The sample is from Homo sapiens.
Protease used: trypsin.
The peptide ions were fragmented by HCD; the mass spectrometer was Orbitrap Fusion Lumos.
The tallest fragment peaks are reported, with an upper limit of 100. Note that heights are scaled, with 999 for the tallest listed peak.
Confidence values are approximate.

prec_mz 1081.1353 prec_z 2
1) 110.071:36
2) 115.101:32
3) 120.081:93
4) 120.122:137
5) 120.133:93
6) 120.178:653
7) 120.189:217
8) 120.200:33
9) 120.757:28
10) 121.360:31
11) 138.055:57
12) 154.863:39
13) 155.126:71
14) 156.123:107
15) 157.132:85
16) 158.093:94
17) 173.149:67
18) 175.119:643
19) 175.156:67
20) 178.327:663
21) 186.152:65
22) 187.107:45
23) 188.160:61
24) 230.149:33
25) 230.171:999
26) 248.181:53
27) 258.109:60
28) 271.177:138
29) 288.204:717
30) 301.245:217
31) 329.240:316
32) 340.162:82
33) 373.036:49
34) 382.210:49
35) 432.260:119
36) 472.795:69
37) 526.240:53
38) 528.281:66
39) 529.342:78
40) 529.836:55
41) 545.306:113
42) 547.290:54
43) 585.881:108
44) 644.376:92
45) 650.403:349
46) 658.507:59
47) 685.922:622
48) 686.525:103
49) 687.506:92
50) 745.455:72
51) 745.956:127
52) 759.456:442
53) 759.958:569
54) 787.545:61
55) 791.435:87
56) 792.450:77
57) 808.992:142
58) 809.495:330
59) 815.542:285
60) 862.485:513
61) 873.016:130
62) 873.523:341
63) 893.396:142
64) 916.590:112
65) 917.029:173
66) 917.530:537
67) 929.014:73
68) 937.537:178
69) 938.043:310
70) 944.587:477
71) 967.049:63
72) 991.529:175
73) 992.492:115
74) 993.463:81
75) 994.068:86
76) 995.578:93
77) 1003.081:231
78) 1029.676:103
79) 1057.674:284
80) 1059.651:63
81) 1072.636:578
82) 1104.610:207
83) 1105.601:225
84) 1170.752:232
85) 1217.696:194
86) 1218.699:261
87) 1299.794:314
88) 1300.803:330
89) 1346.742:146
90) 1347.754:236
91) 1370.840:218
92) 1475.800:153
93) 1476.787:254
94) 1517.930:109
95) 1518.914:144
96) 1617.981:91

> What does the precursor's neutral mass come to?
2160.256 Da, where the mass equals 2 times (m/z − 1.00728).

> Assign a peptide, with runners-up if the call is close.
[TMT6plex]-VK[TMT6plex]EEIIEAFVQELR
Confidence: 99%

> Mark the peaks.
Imm-F (120.08) | y1-NH3 (158.09) | y1 (175.12) | tag ion (230.17) | internal QE (258.11) | y2-NH3 (271.18) | y2 (288.20) | a1 (301.25) | b1 (329.24) | y4-NH3 (528.28) | y4 (545.31) | y5 (644.38) | b7^2 (650.40) | a2 (658.51) | b8^2 (685.92) | b9^2 (759.46) | b9^2 iso1 (759.96) | a3 (787.55) | y6 (791.44) | b10^2 (808.99) | b3 (815.54) | y7 (862.49) | b11^2 (873.02) | a4 (916.59) | y13^2 (917.03) | b12-NH3^2 (929.01) | b12^2 (937.54) | b12^2 iso1 (938.04) | b4 (944.59) | y8 (991.53) | b13^2 (994.07) | a5 (1029.68) | b5 (1057.67) | parent-NH3^2 (1072.64) | y9 (1104.61) | b6 (1170.75) | y10 (1217.70) | y10 iso1 (1218.70) | b7 (1299.79) | b7 iso1 (1300.80) | y11 (1346.74) | y11 iso1 (1347.75) | b8 (1370.84) | y12 (1475.80)

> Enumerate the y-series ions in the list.
y1, y2, y4, y5, y6, y7, y8, y9, y10, y11, y12 and y13.